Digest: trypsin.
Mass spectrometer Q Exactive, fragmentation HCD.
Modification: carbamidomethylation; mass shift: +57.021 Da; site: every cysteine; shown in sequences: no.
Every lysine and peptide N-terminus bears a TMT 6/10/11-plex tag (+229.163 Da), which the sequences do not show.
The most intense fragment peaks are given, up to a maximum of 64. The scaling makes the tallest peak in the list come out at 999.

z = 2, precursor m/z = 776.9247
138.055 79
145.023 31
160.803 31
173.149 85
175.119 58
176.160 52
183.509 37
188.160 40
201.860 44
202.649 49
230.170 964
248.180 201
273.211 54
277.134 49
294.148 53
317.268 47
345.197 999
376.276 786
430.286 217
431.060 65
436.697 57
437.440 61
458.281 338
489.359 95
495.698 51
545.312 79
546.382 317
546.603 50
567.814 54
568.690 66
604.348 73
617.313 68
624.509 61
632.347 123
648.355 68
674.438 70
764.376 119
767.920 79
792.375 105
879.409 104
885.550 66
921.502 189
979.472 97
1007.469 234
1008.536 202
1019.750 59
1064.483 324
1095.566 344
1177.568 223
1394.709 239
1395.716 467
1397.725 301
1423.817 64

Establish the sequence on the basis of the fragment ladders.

The precursor appears at m/z 776.9247 with charge 2+; its neutral mass is 1551.835 Da.

y fragments, read from the C-terminus, starting with one water and one proton (19.018):
y1 376.276: +357.258 = K(+229.16)
y2 489.359: +113.083 = L/I
y3 546.382: +57.023 = G
y4 674.438: +128.056 = Q
y6 921.502: +247.064 = maybe C(+57.02) + S; order not shown
y7 1008.536: +87.034 = S
y8 1095.566: +87.030 = S
MH+ minus the last y ion: 457.28 = maybe D + L/I, or E + V, or M + P, after taking off the terminal +229.16; order not shown

b series, read from the N-terminus, starting from a proton (1.007):
b1 345.197: +344.190 = D with the terminal +229.16
b2 458.281: +113.084 = L/I
b3 545.312: +87.031 = S
b4 632.347: +87.035 = S
b5 792.375: +160.028 = C(+57.02)
b6 879.409: +87.034 = S
b7 1007.469: +128.060 = Q
b8 1064.483: +57.014 = G
b9 1177.568: +113.085 = L/I
Difference between MH+ less water and the last b ion: 357.26 = K(+229.16)

DISSCSQGIK matches; calculated mass 1551.833 Da. Telling L from I takes more than these masses.

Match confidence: 0.99
Fragment matches: 230.17 -> intact tag; 345.20 -> b1; 376.28 -> y1; 430.29 -> a2; 458.28 -> b2; 489.36 -> y2; 545.31 -> b3; 546.38 -> y3; 604.35 -> a4; 632.35 -> b4; 674.44 -> y4; 764.38 -> a5; 767.92 -> p-H2O++; 792.38 -> b5; 879.41 -> b6; 921.50 -> y6; 979.47 -> a7; 1007.47 -> b7; 1008.54 -> y7; 1064.48 -> b8; 1095.57 -> y8; 1177.57 -> b9